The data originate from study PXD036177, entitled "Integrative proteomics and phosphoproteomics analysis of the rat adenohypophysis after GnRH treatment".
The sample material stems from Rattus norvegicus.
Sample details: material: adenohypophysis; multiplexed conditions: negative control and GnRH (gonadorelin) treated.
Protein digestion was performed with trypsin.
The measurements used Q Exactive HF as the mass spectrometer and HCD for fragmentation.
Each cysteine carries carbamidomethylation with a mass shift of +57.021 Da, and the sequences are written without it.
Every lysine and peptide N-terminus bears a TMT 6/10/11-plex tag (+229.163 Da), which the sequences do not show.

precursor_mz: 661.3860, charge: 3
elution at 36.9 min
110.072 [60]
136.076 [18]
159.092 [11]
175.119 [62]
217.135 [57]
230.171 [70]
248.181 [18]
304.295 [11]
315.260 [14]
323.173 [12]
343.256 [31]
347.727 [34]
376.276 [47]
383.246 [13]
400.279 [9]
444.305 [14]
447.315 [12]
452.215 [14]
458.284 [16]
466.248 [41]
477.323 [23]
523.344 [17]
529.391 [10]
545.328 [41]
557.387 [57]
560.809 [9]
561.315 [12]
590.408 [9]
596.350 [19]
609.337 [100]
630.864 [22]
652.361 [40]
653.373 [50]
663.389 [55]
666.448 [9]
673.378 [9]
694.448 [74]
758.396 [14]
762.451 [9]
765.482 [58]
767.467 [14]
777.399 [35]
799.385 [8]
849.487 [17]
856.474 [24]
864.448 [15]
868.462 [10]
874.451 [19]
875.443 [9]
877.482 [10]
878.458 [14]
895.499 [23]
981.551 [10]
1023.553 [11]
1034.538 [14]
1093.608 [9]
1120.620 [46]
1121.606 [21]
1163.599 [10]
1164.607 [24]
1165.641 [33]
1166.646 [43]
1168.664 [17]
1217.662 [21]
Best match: LTIHAPPQELGPPVQR 99%
Intensity explained: 50%
Peak annotations: 110.072 = imm(H), 175.119 = y1, 230.171 = cleaved tag, 315.260 = a1, 323.173 = int. PPQ, 343.256 = b1, 347.727 = b4^2, 383.246 = b5^2, 444.305 = b2, 452.215 = int. PPQE, 529.391 = a3, 557.387 = b3, 560.809 = y10^2, 561.315 = y10^2 isotope, 596.350 = y5, 609.337 = y11^2, 653.373 = y6, 666.448 = a4, 694.448 = b4, 765.482 = b5, 877.482 = y8-18, 895.499 = y8, 1023.553 = y9, 1120.620 = y10, 1217.662 = y11